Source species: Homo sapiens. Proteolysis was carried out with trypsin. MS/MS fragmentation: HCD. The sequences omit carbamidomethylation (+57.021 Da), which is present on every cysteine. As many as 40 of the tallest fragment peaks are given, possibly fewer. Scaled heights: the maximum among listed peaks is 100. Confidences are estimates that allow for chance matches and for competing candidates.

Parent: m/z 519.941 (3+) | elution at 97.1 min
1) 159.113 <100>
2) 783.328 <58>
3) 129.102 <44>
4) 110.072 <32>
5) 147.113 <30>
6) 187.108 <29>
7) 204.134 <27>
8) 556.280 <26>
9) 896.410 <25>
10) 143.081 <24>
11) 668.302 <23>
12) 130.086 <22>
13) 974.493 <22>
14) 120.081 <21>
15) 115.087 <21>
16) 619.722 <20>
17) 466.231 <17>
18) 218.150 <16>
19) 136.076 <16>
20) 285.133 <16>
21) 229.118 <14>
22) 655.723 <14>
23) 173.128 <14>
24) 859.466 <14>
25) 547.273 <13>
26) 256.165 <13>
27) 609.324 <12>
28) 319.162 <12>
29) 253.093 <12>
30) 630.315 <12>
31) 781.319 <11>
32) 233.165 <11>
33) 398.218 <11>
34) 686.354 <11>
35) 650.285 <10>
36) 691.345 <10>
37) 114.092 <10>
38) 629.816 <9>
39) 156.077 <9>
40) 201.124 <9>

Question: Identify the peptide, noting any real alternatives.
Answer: SVIFHN[+0.9840]HLDYLAK (0.99)

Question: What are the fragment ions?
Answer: 110.072 (Imm-H); 120.081 (Imm-F); 129.102 (y1-H2O); 130.086 (y1-NH3); 136.076 (Imm-Y); 147.113 (y1); 159.113 (a2); 187.108 (b2); 201.124 (y2-NH3); 218.150 (y2); 229.118 (internal LD); 253.093 (internal HN[+0.9840]); 285.133 (internal FH); 398.218 (internal IFH); 547.273 (y9-H2O(2+)); 556.280 (y9(2+)); 609.324 (y5); 629.816 (y10(2+)); 630.315 (y10(2+) M+1); 686.354 (y11(2+)); 859.466 (y7); 974.493 (y8)

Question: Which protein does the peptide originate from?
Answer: WD repeat and HMG-box DNA-binding protein 1 (WDHD1, O75717), residues 732 to 744.